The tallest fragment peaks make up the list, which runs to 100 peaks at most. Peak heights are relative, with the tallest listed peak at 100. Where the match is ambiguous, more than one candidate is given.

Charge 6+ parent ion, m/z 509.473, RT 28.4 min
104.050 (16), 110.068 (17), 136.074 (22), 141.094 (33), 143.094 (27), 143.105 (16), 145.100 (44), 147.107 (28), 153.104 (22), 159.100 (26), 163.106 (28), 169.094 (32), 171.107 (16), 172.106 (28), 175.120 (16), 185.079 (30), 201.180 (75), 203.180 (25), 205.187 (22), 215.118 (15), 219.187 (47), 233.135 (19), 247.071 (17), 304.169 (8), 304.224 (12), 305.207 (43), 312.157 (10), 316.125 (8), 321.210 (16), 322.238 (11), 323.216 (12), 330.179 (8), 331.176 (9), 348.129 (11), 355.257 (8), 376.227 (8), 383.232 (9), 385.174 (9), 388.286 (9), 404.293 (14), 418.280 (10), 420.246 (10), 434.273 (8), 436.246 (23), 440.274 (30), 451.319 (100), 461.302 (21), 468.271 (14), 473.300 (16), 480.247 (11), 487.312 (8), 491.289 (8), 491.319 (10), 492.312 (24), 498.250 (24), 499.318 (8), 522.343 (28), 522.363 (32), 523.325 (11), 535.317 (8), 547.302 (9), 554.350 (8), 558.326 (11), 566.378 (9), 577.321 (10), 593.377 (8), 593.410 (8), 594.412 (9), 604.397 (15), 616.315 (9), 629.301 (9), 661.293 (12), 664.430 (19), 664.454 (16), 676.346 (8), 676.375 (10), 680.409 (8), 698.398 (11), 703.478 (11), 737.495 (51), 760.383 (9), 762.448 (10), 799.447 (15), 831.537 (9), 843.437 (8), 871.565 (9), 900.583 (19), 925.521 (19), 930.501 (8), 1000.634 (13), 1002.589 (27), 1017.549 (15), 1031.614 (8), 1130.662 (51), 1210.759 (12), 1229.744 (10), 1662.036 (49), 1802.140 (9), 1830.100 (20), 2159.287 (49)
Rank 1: (+304.21)-K(+304.21)YTEVK(+304.21)PALTNMVAAAK(+304.21), probable
Mods: an iTRAQ 8-plex tag on the N-terminus, an iTRAQ 8-plex tag on K1, an iTRAQ 8-plex tag on K6 and an iTRAQ 8-plex tag on K17; Elemental formula: C110[13C]28H235N33[15N]4O36S; Theoretical neutral mass: 3050.8237 Da; Intensity explained: 20%; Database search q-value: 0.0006; Observed mass: 3050.794 Da; Order not fixed by the main ion series: K1-Y2, T3-E4, P7-A8, L9-V13
Peak annotations: Y immonium at 136.074, y1 at 451.319, b3-H2O++ at 492.312, y2 at 522.363, y4 at 664.430, b6++ at 831.537, b2 at 900.583, b4 at 1130.662, b5 at 1229.744, b6 at 1662.036, a8 at 1802.140, b8 at 1830.100

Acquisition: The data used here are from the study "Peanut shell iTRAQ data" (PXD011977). The sample is from Arachis hypogaea. Recorded for this sample: run type: fraction series; material: shell; extract: high-pH reversed-phase peptide fraction; itraq channels: mixed treatment conditions. The protein sample was treated with trypsin for digestion. Data were collected on TripleTOF 5600.